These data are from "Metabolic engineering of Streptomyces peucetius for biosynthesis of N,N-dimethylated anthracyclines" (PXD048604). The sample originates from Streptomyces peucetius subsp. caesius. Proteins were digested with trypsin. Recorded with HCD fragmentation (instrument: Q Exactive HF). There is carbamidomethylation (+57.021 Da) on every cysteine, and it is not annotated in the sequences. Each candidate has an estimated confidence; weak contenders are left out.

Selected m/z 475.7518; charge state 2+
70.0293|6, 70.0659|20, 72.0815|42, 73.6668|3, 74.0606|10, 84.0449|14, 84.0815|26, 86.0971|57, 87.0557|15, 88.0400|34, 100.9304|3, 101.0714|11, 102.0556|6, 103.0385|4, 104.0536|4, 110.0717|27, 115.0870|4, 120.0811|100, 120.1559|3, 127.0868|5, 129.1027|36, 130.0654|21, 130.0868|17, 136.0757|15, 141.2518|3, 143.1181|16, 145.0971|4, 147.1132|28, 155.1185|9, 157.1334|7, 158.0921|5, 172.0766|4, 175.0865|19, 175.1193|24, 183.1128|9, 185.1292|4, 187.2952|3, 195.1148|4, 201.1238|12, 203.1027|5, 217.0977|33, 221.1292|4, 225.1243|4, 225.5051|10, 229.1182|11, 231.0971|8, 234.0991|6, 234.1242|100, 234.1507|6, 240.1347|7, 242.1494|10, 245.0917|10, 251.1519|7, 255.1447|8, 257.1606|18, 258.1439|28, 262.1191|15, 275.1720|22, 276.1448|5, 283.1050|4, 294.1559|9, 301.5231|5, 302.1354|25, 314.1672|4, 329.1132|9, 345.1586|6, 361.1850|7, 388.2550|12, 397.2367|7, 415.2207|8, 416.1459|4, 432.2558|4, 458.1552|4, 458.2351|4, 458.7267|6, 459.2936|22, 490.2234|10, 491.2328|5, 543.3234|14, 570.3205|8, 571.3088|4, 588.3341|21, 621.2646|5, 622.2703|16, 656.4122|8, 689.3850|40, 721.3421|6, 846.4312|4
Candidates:
1. NFTEALQK | 99%
Theoretical neutral mass: 949.4869 Da; Precursor mass error: +2.3 ppm; Bonds covered: 6 of 7; Protein match: Carbamoyl phosphate synthase large chain (carB, A0ABY6I2E7); Protein's organism: Streptomyces peucetius; Neutral mass: 949.489 Da; Stretches of unproven order: N1-F2
Interpreted peaks: 120.0811 = imm. F, 234.1242 = a2, 86.0971 = imm. L/I, 689.3850 = y6, 129.1027 = y1-H2O, 147.1132 = y1, 258.1439 = y2-NH3, 84.0815 = imm. K-NH3, 302.1354 = TEA internal, 275.1720 = y2, 459.2936 = y4, 588.3341 = y5, 257.1606 = y2-H2O, 130.0868 = y1-NH3, 262.1191 = b2, 87.0557 = a1, 84.0449 = imm. E-H2O, 388.2550 = y3, 101.0714 = imm. Q, 74.0606 = imm. T, 242.1494 = LQ internal, 245.0917 = b2-NH3, 570.3205 = y5-H2O, 415.2207 = TEAL internal, 231.0971 = TE internal, 157.1334 = AL-CO internal, 102.0556 = imm. E, 345.1586 = b3-H2O, 203.1027 = TE-CO internal, 571.3088 = y5-NH3, 185.1292 = AL internal